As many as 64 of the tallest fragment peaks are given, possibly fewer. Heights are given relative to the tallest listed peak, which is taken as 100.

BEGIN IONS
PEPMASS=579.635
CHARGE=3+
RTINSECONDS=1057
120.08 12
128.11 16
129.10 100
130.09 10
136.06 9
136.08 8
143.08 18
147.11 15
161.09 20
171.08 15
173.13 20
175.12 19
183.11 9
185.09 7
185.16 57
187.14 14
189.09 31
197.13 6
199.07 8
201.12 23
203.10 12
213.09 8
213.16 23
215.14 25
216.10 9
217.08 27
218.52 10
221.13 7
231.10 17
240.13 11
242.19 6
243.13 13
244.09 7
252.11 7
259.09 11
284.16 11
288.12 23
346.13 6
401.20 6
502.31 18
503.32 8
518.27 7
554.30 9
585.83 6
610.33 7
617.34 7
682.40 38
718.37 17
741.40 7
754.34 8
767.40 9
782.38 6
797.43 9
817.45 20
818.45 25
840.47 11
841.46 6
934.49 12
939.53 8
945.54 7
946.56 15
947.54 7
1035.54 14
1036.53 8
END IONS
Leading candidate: STISEAITHDHRELK [0.99]
Modifications: none | Theoretical neutral mass: 1735.8853 Da | Share of listed intensity explained: 36% | Backbone bonds with an ion: 8 of 14
Assignments: [(129.10, "y1-H2O+"), (682.40, "y5+"), (189.09, "b2+"), (288.12, "SEA internal"), (161.09, "a2+"), (718.37, "y12++"), (171.08, "b2-H2O+"), (147.11, "y1+"), (1035.54, "y8+"), (934.49, "y7+"), (284.16, "b3-H2O+"), (130.09, "y1-NH3+"), (797.43, "y6+"), (518.27, "y8++"), (610.33, "y10++"), (401.20, "ISEA internal"), (242.19, "y2-H2O+")]

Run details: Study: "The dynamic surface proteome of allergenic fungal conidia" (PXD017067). Experimental condition: organism: Alternaria alternata; material: resting conidia. Digestion enzyme: trypsin. The data come from Q Exactive.